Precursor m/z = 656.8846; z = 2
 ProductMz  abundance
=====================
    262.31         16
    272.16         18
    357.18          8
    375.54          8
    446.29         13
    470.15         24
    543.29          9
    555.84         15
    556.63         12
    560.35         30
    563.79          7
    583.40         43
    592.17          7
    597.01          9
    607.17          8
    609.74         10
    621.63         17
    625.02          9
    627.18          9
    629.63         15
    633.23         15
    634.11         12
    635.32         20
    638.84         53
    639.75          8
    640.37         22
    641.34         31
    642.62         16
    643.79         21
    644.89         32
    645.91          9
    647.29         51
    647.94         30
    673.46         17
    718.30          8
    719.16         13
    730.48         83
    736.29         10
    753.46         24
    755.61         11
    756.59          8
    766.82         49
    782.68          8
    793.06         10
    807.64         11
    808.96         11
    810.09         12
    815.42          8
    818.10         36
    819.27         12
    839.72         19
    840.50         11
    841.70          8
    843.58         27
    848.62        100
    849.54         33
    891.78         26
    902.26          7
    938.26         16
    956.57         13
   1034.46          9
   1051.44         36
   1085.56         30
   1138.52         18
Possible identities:
- NIEILGLNAISR 99%
Precursor mass error: +2.7 ppm; Backbone bonds with an ion: 9 of 11; Measured neutral mass: 1311.755 Da; Order not shown by the fragments: N1-I2, A9-I10
Labelled peaks: y2 262.31 | b3 357.18 | y4 446.29 | b4 470.15 | y5-NH3 or y10++ 543.29 | y5 560.35 | b5 583.40 | b6 640.37 | parent-H2O++ 647.94 | y6 673.46 | y7 730.48 | b7 753.46 | y8 843.58 | y9 956.57 | b10 1051.44 | y10 1085.56 | b11 1138.52

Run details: Organisms in this study: Bathymodiolus thermophilus and Bathymodiolus azoricus. Sample details: material: gill tissue. Digested with trypsin. Fragment tolerance: 0.5 m/z.